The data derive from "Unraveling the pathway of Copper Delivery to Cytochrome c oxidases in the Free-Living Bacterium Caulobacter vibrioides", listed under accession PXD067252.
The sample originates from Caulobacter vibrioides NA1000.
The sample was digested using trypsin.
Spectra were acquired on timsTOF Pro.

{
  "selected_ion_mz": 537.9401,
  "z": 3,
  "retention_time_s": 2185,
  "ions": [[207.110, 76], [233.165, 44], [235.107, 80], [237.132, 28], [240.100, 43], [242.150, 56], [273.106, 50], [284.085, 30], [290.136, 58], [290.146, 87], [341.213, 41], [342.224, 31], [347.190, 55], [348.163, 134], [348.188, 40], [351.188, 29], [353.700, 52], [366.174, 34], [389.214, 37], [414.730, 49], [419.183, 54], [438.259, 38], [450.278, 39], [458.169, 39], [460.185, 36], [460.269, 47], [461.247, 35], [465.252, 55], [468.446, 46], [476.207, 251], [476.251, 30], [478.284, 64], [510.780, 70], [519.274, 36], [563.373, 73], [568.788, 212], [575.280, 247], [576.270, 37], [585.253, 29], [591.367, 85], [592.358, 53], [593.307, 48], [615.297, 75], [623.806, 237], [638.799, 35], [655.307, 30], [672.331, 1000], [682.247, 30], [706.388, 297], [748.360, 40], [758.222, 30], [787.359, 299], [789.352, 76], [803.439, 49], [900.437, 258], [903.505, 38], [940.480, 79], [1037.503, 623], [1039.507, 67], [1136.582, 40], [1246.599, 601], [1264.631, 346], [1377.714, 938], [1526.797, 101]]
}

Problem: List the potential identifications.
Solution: SFIQVHLDPVGEDR - confident

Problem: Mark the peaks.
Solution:
290.15,y2
419.18,y3
476.21,y4
575.28,y5
672.33,y6
787.36,y7
900.44,y8
1037.50,y9
1136.58,y10
568.79,y10²⁺
1264.63,y11
1377.71,y12
235.11,b2
348.19,b3
476.25,b4
940.48,b8
519.27,b9²⁺
655.31,y6-NH3
1246.60,y11-H2O
623.81,y11-H2O²⁺
207.11,a2
237.13,int VH
242.15,int IQ

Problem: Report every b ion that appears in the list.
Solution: b2, b3, b4, b8 and b9.

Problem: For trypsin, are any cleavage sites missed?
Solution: No, none.

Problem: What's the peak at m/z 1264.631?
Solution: That peak, m/z 1264.631, is y11: the last 11 residues (QVHLDPVGEDR), charge 1+.

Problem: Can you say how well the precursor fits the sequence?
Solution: theoretical_mz=537.9424; error=-4.2 ppm.